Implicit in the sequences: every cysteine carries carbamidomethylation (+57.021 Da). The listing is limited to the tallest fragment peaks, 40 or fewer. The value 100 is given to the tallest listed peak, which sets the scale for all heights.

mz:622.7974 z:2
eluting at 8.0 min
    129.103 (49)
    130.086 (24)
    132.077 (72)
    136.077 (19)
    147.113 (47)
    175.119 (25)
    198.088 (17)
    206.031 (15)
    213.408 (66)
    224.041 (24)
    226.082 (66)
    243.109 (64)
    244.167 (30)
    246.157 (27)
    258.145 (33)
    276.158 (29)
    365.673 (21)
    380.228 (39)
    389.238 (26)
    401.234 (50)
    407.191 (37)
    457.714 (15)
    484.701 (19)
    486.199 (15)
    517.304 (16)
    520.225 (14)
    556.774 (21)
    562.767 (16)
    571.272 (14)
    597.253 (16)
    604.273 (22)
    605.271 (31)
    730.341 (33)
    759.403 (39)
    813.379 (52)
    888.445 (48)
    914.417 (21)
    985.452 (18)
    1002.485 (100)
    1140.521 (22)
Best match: NQNENQQLEK
Chance of being right: 99%
PTMs: none | Chemical formula: C49H81N17O21 | Matched intensity: 45% | Bond coverage: 7 of 9 | Order taken from the database: N1-Q2, N5-Q6
Ions assigned: y1 147.11; y2 276.16; y3 389.24; y4 517.30; y6 759.40; y7 888.45; y8 1002.49; b2 243.11; b4 486.20; y1-H2O 129.10; y1-NH3 130.09; y2-H2O 258.15; y8-NH3 985.45; y9-H2O++ 556.77; b2-NH3 226.08

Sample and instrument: Taxonomy: Danio rerio. Recorded for this sample: material: gastrointestinal tract. Proteins were cut into peptides with trypsin. Note that the data were acquired on Q Exactive HF with HCD fragmentation.